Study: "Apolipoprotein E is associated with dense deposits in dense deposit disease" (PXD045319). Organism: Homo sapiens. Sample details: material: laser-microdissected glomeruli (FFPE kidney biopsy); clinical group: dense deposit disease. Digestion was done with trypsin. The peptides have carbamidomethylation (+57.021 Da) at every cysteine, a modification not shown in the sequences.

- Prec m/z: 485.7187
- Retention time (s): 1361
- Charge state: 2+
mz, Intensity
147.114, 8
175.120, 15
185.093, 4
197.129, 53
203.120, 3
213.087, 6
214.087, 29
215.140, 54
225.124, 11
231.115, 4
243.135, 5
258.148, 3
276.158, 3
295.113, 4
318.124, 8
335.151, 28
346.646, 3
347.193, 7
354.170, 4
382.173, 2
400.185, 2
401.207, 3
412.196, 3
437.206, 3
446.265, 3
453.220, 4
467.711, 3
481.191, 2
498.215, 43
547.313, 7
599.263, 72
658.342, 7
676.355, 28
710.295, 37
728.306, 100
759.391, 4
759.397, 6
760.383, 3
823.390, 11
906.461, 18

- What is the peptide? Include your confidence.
  1. EIETYCR - 99%

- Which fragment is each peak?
  175.120 → y1
335.151 → y2
498.215 → y3
599.263 → y4
728.306 → y5
243.135 → b2
318.124 → y2-NH3
481.191 → y3-NH3
710.295 → y5-H2O
412.196 → y6-H2O^2
225.124 → b2-H2O
354.170 → b3-H2O
215.140 → a2
Likely co-fragmented peptide: FM(+15.99)ETVAEK [z=2] - y1 147.114, y2 276.158, b2 295.113, y3 347.193, y4 446.265, y5 547.313, y6 676.355, y7 823.390